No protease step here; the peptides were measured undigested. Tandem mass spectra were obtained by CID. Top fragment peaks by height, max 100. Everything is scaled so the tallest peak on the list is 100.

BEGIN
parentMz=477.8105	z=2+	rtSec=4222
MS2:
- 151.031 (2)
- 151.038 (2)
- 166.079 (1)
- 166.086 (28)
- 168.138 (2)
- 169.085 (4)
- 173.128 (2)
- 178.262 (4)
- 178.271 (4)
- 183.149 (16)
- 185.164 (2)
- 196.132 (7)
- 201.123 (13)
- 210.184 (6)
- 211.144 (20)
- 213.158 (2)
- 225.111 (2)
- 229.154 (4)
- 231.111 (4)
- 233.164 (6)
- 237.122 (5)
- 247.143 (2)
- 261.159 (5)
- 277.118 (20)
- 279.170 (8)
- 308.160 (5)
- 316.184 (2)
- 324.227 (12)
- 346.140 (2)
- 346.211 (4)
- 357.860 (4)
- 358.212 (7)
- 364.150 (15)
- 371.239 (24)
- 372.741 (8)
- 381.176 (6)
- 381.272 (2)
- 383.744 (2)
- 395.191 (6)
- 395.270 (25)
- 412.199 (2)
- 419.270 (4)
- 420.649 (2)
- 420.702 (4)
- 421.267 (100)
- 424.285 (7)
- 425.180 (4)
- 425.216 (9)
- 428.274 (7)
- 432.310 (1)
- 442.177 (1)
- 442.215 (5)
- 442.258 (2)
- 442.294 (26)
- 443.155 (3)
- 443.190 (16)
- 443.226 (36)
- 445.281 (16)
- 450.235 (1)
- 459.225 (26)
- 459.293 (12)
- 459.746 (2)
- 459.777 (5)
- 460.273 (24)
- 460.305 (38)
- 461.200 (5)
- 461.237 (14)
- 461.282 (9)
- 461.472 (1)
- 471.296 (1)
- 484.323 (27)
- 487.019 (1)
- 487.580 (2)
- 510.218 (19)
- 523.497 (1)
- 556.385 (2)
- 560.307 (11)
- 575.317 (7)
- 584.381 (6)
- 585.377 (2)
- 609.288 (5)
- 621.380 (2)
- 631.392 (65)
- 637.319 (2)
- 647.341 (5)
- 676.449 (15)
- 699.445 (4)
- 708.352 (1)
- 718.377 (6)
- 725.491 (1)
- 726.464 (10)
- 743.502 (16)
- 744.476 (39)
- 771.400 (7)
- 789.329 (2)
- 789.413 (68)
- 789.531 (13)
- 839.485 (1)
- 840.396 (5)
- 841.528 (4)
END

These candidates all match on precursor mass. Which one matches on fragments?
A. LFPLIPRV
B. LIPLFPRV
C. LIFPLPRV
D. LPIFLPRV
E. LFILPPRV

Option D. For the b and y ions, the match counts are 9 for A, 7 for B, 7 for C, 12 for D and 6 for E.

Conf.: 0.99
Annotation: 371.239 is y3, 484.323 is y4, 631.392 is y5, 744.476 is y6, 372.741 is y6 2+, 841.528 is y7, 421.267 is y7 2+, 211.144 is b2, 324.227 is b3, 471.296 is b4, 584.381 is b5, 419.270 is b7 2+, 183.149 is a2, 556.385 is a5, 358.212 is PIF internal
Likely interfering peptide: VFVVDSAAF, charge 2, m/z 477.75; its peaks: 166.086 is y1, 237.122 is y2, 247.143 is b2, 308.160 is y3, 346.211 is b3, 395.191 is y4, 445.281 is b4, 510.218 is y5, 560.307 is b5, 609.288 is y6, 647.341 is b6, 708.352 is y7, 718.377 is b7, 789.413 is b8